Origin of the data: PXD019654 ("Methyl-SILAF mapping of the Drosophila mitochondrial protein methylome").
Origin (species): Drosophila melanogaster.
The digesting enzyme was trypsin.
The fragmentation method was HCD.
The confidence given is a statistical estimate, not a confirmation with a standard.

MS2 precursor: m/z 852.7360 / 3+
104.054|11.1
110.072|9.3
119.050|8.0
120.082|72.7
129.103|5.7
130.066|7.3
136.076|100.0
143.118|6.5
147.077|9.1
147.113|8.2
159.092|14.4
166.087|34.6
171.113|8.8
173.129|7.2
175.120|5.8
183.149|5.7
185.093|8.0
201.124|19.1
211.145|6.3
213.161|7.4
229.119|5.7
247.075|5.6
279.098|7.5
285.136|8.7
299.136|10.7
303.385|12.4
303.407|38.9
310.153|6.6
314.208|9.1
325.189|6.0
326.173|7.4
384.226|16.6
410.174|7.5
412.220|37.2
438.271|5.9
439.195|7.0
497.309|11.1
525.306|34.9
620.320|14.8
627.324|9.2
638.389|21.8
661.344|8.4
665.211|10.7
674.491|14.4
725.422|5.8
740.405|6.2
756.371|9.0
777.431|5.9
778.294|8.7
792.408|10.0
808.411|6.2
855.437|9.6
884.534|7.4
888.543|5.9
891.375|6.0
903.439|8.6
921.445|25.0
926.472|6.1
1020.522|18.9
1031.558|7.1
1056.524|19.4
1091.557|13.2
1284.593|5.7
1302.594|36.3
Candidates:
- SPNIILSDTDMDYAVETAHFGLF, 0.90
Mods: none | Elemental formula: C115H170N26O38S | Calculated mass: 2555.1890 Da | Mass error: -1.1 ppm | Intensity explained: 70% | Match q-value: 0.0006 | Observed mass: 2555.186 Da | Residues whose order the peaks leave open: S1-P2, D8-D10, M11-D12, T17-A18, H19-L22
Labelled peaks:
immonium M 104.054
immonium H 110.072
immonium F 120.082
immonium Y 136.076
internal AV-CO 143.118
y1 166.087
internal AV 171.113
internal LS-CO 173.129
b2 185.093
internal LS 201.124
internal VE 229.119
internal DM 247.075
internal DY 279.098
internal HF 285.136
b3 299.136
internal TAH 310.153
internal ILS 314.208
internal PNI 325.189
a4 384.226
b4 412.220
internal PNII 438.271
internal ETAH 439.195
a5 497.309
b5 525.306
y5 620.320
b6 638.389
b7 725.422
y7 792.408
y8-H2O 903.439
y8 921.445
y9 1020.522
b10 1056.524
y10 1091.557
b12-H2O 1284.593
b12 1302.594